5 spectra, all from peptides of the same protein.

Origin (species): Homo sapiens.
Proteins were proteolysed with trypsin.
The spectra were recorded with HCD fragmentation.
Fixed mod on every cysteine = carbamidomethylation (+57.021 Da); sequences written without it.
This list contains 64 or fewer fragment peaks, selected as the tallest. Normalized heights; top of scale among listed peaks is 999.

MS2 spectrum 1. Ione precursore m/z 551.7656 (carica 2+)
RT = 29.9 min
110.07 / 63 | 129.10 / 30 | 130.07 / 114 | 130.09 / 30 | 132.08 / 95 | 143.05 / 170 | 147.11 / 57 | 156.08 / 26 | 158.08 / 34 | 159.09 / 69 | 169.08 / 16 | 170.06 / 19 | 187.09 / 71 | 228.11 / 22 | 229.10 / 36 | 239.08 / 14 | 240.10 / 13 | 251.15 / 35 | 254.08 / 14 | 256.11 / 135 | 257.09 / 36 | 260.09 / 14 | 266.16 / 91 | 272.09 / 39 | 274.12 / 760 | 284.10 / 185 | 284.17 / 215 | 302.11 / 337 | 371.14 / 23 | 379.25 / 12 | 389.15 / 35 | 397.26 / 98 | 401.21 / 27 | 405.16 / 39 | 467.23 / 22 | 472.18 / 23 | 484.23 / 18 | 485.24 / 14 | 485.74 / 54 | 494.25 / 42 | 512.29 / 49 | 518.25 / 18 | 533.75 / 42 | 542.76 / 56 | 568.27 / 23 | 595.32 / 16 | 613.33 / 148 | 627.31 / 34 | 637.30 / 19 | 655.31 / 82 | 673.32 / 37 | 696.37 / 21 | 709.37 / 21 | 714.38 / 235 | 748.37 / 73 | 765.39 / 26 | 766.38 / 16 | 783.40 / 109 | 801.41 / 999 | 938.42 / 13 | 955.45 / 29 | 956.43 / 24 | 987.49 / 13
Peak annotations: 147.11 y(1)+, 284.17 y(2)+, 397.26 y(3)+, 512.29 y(4)+, 613.33 y(5)+, 714.38 y(6)+, 801.41 y(7)+, 401.21 y(7)++, 987.49 y(8)+, 494.25 y(8)++, 302.11 b(2)+, 389.15 b(3)+, 129.10 y(1)-H2O+, 130.09 y(1)-NH3+, 266.16 y(2)-H2O+, 379.25 y(3)-H2O+, 595.32 y(5)-H2O+, 696.37 y(6)-H2O+, 783.40 y(7)-H2O+, 485.24 y(8)-H2O++, 485.74 y(8)-NH3++, 284.10 b(2)-H2O+, 371.14 b(3)-H2O+, 472.18 b(4)-H2O+, 274.12 a(2)+, 542.76 precursor-H2O++, 251.15 IH internal, 405.16 STTD internal, 467.23 TDIH internal, 110.07 imm(H), 159.09 imm(W)
Best hit: N(deam)WSTTDIHK
Confidence: very high, 99%
Alternative assignments: none

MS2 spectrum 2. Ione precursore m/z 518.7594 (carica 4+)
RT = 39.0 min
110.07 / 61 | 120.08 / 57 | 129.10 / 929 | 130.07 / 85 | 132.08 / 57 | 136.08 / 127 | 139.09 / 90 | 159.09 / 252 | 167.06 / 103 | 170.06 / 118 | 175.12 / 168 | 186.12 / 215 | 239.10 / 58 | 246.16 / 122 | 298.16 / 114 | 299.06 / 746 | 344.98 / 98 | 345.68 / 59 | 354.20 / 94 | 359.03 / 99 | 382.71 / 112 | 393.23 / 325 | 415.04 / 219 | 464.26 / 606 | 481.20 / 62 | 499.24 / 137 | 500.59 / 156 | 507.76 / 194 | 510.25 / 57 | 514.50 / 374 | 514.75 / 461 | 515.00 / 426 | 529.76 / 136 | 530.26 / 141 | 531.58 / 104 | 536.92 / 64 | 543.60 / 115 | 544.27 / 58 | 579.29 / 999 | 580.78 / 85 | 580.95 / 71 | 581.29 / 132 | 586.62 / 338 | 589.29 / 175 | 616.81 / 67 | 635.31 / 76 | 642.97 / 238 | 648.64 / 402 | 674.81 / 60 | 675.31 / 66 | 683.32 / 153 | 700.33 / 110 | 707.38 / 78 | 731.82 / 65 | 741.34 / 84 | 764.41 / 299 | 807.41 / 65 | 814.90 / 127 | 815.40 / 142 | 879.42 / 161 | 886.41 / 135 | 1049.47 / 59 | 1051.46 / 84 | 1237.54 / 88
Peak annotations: 175.12 y(1)+, 246.16 y(2)+, 393.23 y(3)+, 464.26 y(4)+, 579.29 y(5)+, 707.38 y(6)+, 354.20 y(6)++, 764.41 y(7)+, 382.71 y(7)++, 529.76 y(9)++, 500.59 y(13)+++, 814.90 y(14)++, 543.60 y(14)+++, 879.42 y(15)++, 586.62 y(15)+++, 648.64 y(16)+++, 507.76 b(8)++, 589.29 b(9)++, 683.32 b(11)++, 536.92 b(13)+++, 345.68 y(6)-NH3++, 298.16 b(2)-NH3+, 499.24 b(8)-NH3++, 580.78 b(9)-NH3++, 674.81 b(11)-NH3++, 514.50 precursor-NH3++++, 186.12 GK internal, 120.08 imm(F), 136.08 imm(Y), 159.09 imm(W), 514.75 precursor-NH3++++ isotope, 515.00 precursor-NH3++++ 2nd isotope, 530.26 y(9)++ isotope, 675.31 b(11)-NH3++ isotope, 815.40 y(14)++ isotope
Best hit: KWEEGRIDYMGKDAFAR
Confidence: very high, 99%
Alternative assignments: none

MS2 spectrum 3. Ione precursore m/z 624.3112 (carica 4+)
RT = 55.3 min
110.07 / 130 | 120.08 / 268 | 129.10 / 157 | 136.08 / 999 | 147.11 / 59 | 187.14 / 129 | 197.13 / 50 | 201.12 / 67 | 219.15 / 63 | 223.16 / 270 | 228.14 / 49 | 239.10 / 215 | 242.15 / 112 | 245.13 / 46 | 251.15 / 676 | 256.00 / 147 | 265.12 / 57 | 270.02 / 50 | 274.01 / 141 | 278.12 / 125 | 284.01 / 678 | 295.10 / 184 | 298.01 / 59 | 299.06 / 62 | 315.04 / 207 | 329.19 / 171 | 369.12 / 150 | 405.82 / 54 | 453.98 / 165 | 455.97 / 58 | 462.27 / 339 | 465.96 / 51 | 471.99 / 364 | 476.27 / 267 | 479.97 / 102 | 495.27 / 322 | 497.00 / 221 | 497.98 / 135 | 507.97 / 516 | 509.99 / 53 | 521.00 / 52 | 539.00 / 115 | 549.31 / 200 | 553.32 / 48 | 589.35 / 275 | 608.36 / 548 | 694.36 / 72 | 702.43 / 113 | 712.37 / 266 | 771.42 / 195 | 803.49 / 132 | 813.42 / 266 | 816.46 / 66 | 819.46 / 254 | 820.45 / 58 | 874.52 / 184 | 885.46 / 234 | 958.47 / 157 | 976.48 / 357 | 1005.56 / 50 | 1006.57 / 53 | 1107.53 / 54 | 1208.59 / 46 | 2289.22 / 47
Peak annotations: 147.11 y(1)+, 462.27 y(4)+, 549.31 y(5)+, 712.37 y(6)+, 813.42 y(7)+, 976.48 y(8)+, 1107.53 y(9)+, 251.15 b(2)+, 495.27 b(4)+, 608.36 b(5)+, 771.42 b(6)+, 885.46 b(7)+, 694.36 b(12)++, 129.10 y(1)-H2O+, 958.47 y(8)-H2O+, 223.16 a(2)+, 201.12 LS internal, 228.14 NL internal, 245.13 PF internal, 265.12 YT internal, 278.12 YN internal, 110.07 imm(H), 120.08 imm(F), 136.08 imm(Y)
Best hit: HLPFIYNLSSNTMYTYSPAFK
Confidence: very high, 99%
Alternative assignments: none

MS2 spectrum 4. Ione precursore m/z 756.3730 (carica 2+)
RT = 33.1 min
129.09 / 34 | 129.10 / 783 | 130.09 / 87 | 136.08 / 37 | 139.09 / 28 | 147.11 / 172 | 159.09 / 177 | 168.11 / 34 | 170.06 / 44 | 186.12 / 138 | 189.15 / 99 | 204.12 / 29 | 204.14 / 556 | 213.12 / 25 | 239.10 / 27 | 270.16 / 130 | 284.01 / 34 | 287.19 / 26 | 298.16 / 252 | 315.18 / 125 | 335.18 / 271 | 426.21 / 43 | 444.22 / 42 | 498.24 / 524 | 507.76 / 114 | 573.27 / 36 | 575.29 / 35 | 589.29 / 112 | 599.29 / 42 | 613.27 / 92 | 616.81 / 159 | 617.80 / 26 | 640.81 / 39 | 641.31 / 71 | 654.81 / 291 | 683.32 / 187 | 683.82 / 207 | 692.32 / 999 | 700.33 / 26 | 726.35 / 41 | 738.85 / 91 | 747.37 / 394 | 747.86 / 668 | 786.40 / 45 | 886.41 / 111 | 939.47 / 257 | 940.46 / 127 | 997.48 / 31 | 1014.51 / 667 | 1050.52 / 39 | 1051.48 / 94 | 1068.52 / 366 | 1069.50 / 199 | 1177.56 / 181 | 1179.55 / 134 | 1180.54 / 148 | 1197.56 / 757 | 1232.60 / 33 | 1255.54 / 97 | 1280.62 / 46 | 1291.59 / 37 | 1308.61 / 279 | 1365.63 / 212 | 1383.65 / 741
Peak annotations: 147.11 y(1)+, 204.14 y(2)+, 335.18 y(3)+, 498.24 y(4)+, 613.27 y(5)+, 726.35 y(6)+, 939.47 y(8)+, 1068.52 y(9)+, 1197.56 y(10)+, 599.29 y(10)++, 1383.65 y(11)+, 692.32 y(11)++, 315.18 b(2)+, 444.22 b(3)+, 573.27 b(4)+, 786.40 b(6)+, 1014.51 b(8)+, 507.76 b(8)++, 1177.56 b(9)+, 589.29 b(9)++, 1308.61 b(10)+, 654.81 b(10)++, 1365.63 b(11)+, 683.32 b(11)++, 129.10 y(1)-H2O+, 130.09 y(1)-NH3+, 186.12 y(2)-H2O+, 1050.52 y(9)-H2O+, 1179.55 y(10)-H2O+, 1180.54 y(10)-NH3+, 683.82 y(11)-NH3++, 298.16 b(2)-NH3+, 426.21 b(3)-H2O+, 997.48 b(8)-NH3+, 1291.59 b(10)-NH3+, 287.19 a(2)+, 1280.62 a(10)+, 747.37 precursor-H2O++, 747.86 precursor-NH3++, 136.08 imm(Y), 159.09 imm(W)
Best hit: KWEEGRIDYMGK
Confidence: very high, 99%
Alternative assignments: none

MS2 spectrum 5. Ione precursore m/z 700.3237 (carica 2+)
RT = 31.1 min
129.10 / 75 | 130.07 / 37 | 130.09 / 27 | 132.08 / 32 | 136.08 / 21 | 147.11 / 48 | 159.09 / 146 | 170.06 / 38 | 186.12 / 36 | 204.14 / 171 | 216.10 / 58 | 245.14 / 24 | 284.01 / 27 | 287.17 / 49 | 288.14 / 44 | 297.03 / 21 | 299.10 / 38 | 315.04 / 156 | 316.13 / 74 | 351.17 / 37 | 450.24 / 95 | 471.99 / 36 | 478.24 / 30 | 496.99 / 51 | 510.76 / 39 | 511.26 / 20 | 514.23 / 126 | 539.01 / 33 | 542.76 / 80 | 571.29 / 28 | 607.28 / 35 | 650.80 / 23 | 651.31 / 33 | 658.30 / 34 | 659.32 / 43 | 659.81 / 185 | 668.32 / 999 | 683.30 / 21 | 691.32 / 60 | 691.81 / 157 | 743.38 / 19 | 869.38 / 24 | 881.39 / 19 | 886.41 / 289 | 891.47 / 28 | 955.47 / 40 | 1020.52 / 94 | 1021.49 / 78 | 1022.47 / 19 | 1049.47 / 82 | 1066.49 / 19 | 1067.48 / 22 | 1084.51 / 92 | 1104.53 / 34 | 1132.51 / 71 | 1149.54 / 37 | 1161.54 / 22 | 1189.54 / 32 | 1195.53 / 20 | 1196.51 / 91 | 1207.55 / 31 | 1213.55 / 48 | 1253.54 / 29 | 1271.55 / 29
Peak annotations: 147.11 y(1)+, 204.14 y(2)+, 351.17 y(3)+, 514.23 y(4)+, 955.47 y(8)+, 478.24 y(8)++, 1084.51 y(9)+, 542.76 y(9)++, 1213.55 y(10)+, 607.28 y(10)++, 316.13 b(2)+, 658.30 b(5)+, 886.41 b(7)+, 1049.47 b(8)+, 1196.51 b(9)+, 1253.54 b(10)+, 129.10 y(1)-H2O+, 130.09 y(1)-NH3+, 186.12 y(2)-H2O+, 287.17 y(3)-CH4SO+, 450.24 y(4)-CH4SO+, 891.47 y(8)-CH4SO+, 1020.52 y(9)-CH4SO+, 1066.49 y(9)-H2O+, 1067.48 y(9)-NH3+, 510.76 y(9)-CH4SO++, 1195.53 y(10)-H2O+, 869.38 b(7)-NH3+, 1132.51 b(9)-CH4SO+, 1189.54 b(10)-CH4SO+, 288.14 a(2)+, 668.32 precursor-CH4SO++, 691.32 precursor-H2O++, 691.81 precursor-NH3++, 136.08 imm(Y), 159.09 imm(W)
Best hit: WEEGRIDYM(ox)GK
Confidence: very high, 99%
Alternative assignments: none

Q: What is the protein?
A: Glycogenin-2 (GYG2, O15488).

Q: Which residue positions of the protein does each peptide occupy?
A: NWSTTDIHK (206-214), HLPFIYNLSSNTMYTYSPAFK (215-235), KWEEGRIDYMGK (475-486), KWEEGRIDYMGKDAFAR (475-491), WEEGRIDYMGK (476-486).

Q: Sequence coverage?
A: Coverage = 47/501 residues = 9%.